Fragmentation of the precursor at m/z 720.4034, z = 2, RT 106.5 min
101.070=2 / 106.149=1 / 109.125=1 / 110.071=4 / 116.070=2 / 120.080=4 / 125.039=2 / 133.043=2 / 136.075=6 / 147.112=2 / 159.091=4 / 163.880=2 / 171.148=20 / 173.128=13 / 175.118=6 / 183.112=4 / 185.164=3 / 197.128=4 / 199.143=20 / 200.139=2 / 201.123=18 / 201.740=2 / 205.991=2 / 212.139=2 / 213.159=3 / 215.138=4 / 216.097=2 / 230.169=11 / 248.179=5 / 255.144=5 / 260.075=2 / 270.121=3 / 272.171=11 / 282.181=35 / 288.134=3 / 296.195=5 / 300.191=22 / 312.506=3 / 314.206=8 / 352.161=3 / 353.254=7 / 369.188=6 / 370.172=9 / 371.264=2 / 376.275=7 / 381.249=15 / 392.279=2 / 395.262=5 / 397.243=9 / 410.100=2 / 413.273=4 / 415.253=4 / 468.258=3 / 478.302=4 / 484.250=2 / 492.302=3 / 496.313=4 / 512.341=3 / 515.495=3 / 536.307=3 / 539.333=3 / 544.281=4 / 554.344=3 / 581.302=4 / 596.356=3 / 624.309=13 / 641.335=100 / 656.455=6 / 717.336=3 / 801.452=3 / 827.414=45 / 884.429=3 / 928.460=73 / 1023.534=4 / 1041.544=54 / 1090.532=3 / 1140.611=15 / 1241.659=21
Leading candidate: VVTVLTWPGTNPR
Confidence: 99%
Mods: none; Cleavages seen: 9 of 12; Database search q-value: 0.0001; Order not fixed by the main ion series: G9-N11
Fragment ions:
159.091 → immonium W
171.148 → a2
173.128 → VT-CO internal
175.118 → y1
183.112 → VT-H2O internal
185.164 → VL-CO internal
197.128 → LT-H2O internal
199.143 → b2
201.123 → VT internal
213.159 → VL internal
215.138 → LT internal
216.097 → TN internal
255.144 → y2-NH3
270.121 → TW-H2O internal
272.171 → y2
282.181 → b3-H2O
288.134 → TW internal
296.195 → TVL-H2O internal
300.191 → b3
314.206 → TVL internal
369.188 → y3-NH3
370.172 → PGTN internal
381.249 → b4-H2O
413.273 → VTVL internal
415.253 → TVLT internal
512.341 → b5
544.281 → y5
624.309 → y6-NH3
641.335 → y6
827.414 → y7
928.460 → y8
1023.534 → y9-H2O
1041.544 → y9
1140.611 → y10
1241.659 → y11

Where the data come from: Sample origin: Felis catus. Sample conditions: material: kidney cortex. Peptides were generated by digestion with trypsin. Instrument of acquisition: Orbitrap Fusion Lumos.